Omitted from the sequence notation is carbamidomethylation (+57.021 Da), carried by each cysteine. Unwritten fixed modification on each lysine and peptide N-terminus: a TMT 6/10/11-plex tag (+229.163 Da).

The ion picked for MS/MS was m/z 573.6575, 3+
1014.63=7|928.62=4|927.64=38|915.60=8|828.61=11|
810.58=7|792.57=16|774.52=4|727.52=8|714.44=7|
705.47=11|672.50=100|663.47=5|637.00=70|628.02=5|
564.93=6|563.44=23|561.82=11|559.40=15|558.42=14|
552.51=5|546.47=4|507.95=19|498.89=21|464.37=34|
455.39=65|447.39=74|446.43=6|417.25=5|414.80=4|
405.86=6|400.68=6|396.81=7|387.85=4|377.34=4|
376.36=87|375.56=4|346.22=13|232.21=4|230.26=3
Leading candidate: TVEPATVSEEAK, confident, 99%
PTMs: only the fixed ones
Elemental formula: C69[13C]8H129N15[15N]2O26
Precursor mass error: +0.2 ppm
Intensity explained: 89%
Cleavages seen: 7 of 11
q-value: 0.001
Source protein: Msx2-interacting protein (SPEN, Q96T58)
Residues: 1673-1684
Organism: Homo sapiens
Peak annotations: 376.36: y1, 377.34: y1 13C, 396.81: y5 2+, 405.86: b6-H2O 2+, 414.80: b6 2+, 446.43: y6 2+, 447.39: y2, 455.39: b7-H2O 2+, 464.37: b7 2+, 498.89: b8-H2O 2+, 507.95: b8 2+, 558.42: y3-H2O, 559.40: b3, 563.44: b9-H2O 2+, 628.02: b10-H2O 2+, 637.00: b10 2+, 663.47: b11-H2O 2+, 672.50: b11 2+, 705.47: y4, 727.52: b5, 774.52: y5-H2O, 792.57: y5, 810.58: b6-H2O, 828.61: b6, 927.64: b7, 928.62: b7 13C, 1014.63: b8

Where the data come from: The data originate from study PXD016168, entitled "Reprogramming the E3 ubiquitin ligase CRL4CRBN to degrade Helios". Taxonomy: Homo sapiens. The proteins had been digested by trypsin. MS/MS on Orbitrap Fusion Lumos, fragmentation by CID. MS2 resolution: low (0.5 m/z tolerance).